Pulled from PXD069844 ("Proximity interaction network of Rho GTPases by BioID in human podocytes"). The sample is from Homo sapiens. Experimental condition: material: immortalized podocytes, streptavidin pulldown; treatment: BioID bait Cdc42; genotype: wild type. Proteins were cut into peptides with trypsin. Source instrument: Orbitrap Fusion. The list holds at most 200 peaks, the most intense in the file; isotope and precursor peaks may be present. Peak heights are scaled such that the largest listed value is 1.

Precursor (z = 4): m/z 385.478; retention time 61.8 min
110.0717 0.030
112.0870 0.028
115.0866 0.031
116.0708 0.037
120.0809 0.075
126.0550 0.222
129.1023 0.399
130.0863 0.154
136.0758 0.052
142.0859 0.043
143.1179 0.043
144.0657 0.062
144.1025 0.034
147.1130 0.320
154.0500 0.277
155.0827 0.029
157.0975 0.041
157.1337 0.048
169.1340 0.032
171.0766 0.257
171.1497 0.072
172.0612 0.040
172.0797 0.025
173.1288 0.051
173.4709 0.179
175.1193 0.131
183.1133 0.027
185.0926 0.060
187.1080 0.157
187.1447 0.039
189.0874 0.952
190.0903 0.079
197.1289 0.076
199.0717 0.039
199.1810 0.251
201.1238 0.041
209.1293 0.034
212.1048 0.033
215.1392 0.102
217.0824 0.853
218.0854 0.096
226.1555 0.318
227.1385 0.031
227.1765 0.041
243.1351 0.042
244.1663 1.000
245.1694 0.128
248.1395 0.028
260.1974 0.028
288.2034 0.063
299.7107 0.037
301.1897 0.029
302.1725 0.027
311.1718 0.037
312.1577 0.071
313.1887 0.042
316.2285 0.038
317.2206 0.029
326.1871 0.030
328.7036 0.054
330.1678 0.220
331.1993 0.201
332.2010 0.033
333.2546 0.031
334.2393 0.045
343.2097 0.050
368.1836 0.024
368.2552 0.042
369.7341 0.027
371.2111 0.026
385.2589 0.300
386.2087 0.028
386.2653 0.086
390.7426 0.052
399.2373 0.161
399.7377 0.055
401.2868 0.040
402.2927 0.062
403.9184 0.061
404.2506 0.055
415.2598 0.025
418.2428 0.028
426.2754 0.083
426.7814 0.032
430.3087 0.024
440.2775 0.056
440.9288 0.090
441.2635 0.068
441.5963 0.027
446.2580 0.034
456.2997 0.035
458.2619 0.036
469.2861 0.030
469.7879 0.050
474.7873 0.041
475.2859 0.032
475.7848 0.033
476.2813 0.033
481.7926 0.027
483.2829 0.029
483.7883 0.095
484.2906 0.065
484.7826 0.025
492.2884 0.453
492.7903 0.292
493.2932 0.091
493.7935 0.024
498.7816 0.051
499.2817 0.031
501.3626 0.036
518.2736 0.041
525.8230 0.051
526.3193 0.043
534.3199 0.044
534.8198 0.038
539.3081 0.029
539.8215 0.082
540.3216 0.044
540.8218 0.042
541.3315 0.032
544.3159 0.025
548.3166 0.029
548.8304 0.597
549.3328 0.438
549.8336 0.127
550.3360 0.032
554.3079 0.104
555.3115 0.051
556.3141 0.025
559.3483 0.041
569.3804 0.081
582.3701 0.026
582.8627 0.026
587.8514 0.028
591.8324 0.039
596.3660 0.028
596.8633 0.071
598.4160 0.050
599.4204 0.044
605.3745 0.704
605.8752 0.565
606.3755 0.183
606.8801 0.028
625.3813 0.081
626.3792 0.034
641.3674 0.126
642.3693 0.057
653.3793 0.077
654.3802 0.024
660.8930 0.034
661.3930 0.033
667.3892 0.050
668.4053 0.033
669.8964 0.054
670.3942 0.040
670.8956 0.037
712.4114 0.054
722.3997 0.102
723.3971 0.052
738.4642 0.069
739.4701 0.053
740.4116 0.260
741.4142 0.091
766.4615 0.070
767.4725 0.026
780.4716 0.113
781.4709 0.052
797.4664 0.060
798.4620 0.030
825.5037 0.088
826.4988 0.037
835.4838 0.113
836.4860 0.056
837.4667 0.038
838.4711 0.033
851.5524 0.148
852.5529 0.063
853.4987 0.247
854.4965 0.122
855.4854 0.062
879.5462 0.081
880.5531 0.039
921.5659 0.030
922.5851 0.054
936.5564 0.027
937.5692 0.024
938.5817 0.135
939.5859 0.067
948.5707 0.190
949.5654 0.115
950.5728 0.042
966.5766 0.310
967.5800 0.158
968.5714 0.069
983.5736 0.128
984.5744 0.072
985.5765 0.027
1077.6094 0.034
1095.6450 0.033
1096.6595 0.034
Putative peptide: ISELIK(cm)RPNVSPK 75%
Peak identities: 112.0870 is R-17 immonium; 129.1023 is y1-18; 130.0863 is y1-17; 147.1130 is y1; 157.0975 is y3-18^2; 173.1288 is a2; 183.1133 is b2-18; 201.1238 is b2; 226.1555 is y2-18; 227.1385 is y2-17; 244.1663 is y2; 245.1694 is y2 isotope; 302.1725 is a3; 311.1718 is internal-PNV; 312.1577 is b3-18; 313.1887 is y3-18; 330.1678 is b3; 331.1993 is y3; 332.2010 is y3 isotope; 399.2373 is y7^2; 399.7377 is y7^2 isotope; 403.9184 is y10^3; 404.2506 is y10^3 isotope; 483.2829 is y8-18^2; 492.2884 is y8^2; 492.7903 is y8^2 isotope; 493.2932 is y8^2 2nd isotope; 493.7935 is y8^2 3rd isotope; 539.8215 is y9-18^2; 540.3216 is y9-18^2 isotope; 540.8218 is y9-18^2 2nd isotope; 544.3159 is y5; 548.8304 is y9^2; 549.3328 is y9^2 isotope; 549.8336 is y9^2 2nd isotope; 550.3360 is y9^2 3rd isotope; 554.3079 is internal-K(cm)RPN; 555.3115 is internal-K(cm)RPN isotope; 556.3141 is internal-K(cm)RPN 2nd isotope; 569.3804 is internal-LIK(cm)R; 596.3660 is y10-18^2; 596.8633 is y10-17^2; 605.3745 is y10^2; 605.8752 is y10^2 isotope; 606.3755 is y10^2 2nd isotope; 606.8801 is y10^2 3rd isotope; 641.3674 is y6; 642.3693 is y6 isotope; 660.8930 is y11-18^2; 661.3930 is y11-18^2 isotope; 669.8964 is y11^2; 670.3942 is y11^2 isotope; 670.8956 is y11^2 2nd isotope; 797.4664 is y7; 983.5736 is y8; 984.5744 is y8 isotope; 985.5765 is y8 2nd isotope; 1096.6595 is y9